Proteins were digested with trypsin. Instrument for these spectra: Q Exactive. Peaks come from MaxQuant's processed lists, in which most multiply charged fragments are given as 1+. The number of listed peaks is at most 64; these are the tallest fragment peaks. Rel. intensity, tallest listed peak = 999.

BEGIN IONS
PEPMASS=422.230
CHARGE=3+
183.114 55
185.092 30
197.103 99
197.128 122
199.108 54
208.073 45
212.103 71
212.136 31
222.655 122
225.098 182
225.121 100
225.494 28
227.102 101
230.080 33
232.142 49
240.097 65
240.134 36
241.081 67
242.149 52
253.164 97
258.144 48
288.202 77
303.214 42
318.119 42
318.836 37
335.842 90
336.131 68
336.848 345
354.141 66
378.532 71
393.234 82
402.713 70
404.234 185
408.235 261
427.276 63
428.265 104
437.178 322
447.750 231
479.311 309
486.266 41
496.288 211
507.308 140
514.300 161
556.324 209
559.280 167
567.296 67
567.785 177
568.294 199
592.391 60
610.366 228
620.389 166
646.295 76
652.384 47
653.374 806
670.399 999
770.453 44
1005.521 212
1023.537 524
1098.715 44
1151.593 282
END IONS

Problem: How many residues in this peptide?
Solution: Number of residues: 10.

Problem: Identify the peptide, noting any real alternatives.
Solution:
1) IQESHPELRR 99%

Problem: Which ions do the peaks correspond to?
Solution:
y(5): 670.399
y(5)-NH3: 653.374
y(8): 1023.537
y(9): 1151.593
y(7)++: 447.750
y(8)-H2O: 1005.521
internal-PELR: 496.288
y(4)-NH3: 556.324
y(6)++: 404.234
internal-SH: 225.098
y(9)-NH3++: 567.785
y(3)++: 222.655
internal-PE: 227.102
b(2)-NH3: 225.121
internal-SH-CO: 197.103
internal-ESH-H2O: 336.131
y(9)-H2O++: 567.296
internal-ESH: 354.141
y(3)-NH3: 427.276
internal-PE-CO: 199.108
b(2): 242.149
y(5)-H2O: 652.384

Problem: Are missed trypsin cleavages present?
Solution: 1 found, after R9.

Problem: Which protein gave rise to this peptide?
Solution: Sideroflexin-1 (SFXN1, Q9H9B4), residues 306 to 315.

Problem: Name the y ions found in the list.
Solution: y3, y5, y6, y7, y8 and y9.